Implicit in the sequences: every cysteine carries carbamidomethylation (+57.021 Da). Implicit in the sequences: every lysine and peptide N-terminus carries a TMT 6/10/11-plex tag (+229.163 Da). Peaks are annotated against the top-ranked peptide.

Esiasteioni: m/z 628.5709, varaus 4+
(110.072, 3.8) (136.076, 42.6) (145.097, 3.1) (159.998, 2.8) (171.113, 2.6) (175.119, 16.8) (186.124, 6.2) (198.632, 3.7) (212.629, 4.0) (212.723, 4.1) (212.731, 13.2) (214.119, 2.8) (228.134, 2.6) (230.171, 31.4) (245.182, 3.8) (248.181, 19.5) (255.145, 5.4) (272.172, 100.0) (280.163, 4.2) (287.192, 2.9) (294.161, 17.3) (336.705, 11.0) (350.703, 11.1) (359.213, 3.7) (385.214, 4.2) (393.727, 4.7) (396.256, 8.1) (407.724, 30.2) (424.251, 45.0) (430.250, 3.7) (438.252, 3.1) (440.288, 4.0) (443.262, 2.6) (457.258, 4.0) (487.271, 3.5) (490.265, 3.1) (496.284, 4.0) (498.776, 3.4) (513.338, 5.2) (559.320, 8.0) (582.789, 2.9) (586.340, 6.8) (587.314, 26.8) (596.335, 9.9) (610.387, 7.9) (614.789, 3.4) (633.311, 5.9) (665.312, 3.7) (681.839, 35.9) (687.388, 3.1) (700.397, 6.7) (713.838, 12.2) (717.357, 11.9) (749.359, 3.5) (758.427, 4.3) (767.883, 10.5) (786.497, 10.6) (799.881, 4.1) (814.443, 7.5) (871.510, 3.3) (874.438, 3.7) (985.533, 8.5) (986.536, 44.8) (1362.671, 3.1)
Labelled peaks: 110.072 (Imm-H), 136.076 (Imm-Y), 175.119 (y1), 212.629 (b2²⁺), 230.171 (tag ion), 287.192 (b1), 294.161 (b3²⁺), 350.703 (b4²⁺), 396.256 (a2), 407.724 (b5²⁺), 424.251 (b2), 457.258 (b6²⁺), 490.265 (internal-YLNV), 498.776 (b7-H2O²⁺), 559.320 (a3), 582.789 (y7-CH4SO²⁺), 587.314 (b3), 614.789 (y7²⁺), 633.311 (y8-CH4SO²⁺), 665.312 (y8²⁺), 681.839 (y9-CH4SO²⁺), 700.397 (b4), 713.838 (y9²⁺), 717.357 (y10-CH4SO²⁺), 749.359 (y10²⁺), 767.883 (y11-CH4SO²⁺), 799.881 (y11²⁺), 814.443 (b5), 1362.671 (y9-CH4SO)
ID: GHYLNVTAPTCEEM[Oxidation]MKR
Assignment confidence: possible
Other contenders: GHYLNVTAPTCEEMM[Oxidation]KR, possible
Species: Synechococcus elongatus
Neutral mass: 2510.254 Da

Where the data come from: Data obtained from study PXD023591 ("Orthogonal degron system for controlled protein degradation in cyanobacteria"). Taxon: Synechococcus elongatus PCC 7942 = FACHB-805. Sample details: strain: PCC 7942; method: TMT labelling, nanoLC-MS/MS Q Exactive HF-X, HCD DDA; mixed conditions: uninduced, 2 h induced, 4 h induced degron system (3 replicates each). Digest: trypsin.